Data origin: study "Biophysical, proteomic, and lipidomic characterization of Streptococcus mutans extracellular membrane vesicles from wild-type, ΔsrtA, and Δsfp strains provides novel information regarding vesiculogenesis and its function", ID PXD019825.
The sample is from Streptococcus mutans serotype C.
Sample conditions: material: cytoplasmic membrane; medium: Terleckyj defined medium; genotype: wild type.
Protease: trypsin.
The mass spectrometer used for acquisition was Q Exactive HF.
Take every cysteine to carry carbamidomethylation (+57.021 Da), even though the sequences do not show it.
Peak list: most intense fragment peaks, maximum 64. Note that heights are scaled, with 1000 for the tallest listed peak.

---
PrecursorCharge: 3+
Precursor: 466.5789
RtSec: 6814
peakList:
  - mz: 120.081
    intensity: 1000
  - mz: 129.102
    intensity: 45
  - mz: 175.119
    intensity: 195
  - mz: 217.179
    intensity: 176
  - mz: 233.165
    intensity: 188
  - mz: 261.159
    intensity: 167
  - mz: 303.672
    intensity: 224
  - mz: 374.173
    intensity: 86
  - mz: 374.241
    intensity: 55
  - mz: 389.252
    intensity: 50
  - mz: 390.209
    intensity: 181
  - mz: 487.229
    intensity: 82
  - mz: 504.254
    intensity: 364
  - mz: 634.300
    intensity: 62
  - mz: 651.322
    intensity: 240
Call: LFLMEIFNTNR [99%]
Calculated monoisotopic mass: 1396.7173 Da | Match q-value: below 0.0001 | Source protein: Malolactic enzyme (IGS65_008360, A0AAX1K1Q5) | Protein positions: 61-71 | Measured neutral mass: 1396.715 Da
Fragment matches:
y1 +R 175.12
y3 +TN 390.21
y4 +N 504.25
y5 +F 651.32
b2 +LF 261.16
b3 +L 374.24
y4-NH3 487.23
y5-NH3 634.30
a2 233.17
internal LME 374.17
Imm-F 120.08